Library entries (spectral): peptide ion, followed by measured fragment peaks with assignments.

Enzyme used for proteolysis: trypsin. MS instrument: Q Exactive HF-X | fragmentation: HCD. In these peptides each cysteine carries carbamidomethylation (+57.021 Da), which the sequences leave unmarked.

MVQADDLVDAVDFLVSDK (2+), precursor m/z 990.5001
    101.073 [529] <immonium Q>
    104.055 [138] <immonium M>
    129.104 [72] <y1-H2O>
    147.115 [131] <y1>
    155.084 [54]
    158.102 [144]
    172.110 [109] <int QA-CO>
    200.106 [225] <int QA>
    203.124 [962] <a2>
    228.138 [205] <int VQ>
    231.119 [446] <b2>
    262.143 [129] <y2>
    297.124 [73]
    298.107 [80]
    299.176 [72] <int VQA>
    302.103 [62] <int ADD>
    315.134 [262] <int QAD>
    327.171 [127]
    328.193 [58] <int DLV>
    344.151 [64] <int DDL>
    349.176 [799] <y3>
    359.179 [886] <b3>
    376.192 [70] <int DFL>
    412.152 [118]
    413.136 [250]
    414.204 [80] <int VQAD>
    415.185 [92] <int ADDL>
    430.162 [251] <int QADD>
    430.221 [202] <b4>
    448.246 [488] <y4>
    475.262 [62] <int VDFL>
    498.223 [113]
    514.262 [103]
    515.256 [74]
    525.238 [53]
    526.223 [252]
    543.248 [110]
    545.247 [156] <b5>
    546.222 [58]
    548.242 [63]
    561.332 [279] <y5>
    562.343 [58]
    625.298 [99]
    642.308 [76]
    645.287 [62]
    660.274 [189] <b6>
    661.332 [132]
    708.402 [340] <y6>
    728.347 [67]
    745.364 [62] <a7>
    755.350 [69] <b7-H2O>
    760.399 [120]
    773.360 [177] <b7>
    823.430 [427] <y7>
    866.437 [180] <y16-H2O 2+>
    872.429 [66] <b8>
    922.501 [244] <y8>
    993.538 [332] <y9>
    1108.567 [999] <y10>
    1207.637 [691] <y11>
    1320.723 [190] <y12>
    1435.751 [209] <y13>
    1550.782 [260] <y14>
    1621.817 [274] <y15>
How sure: 99%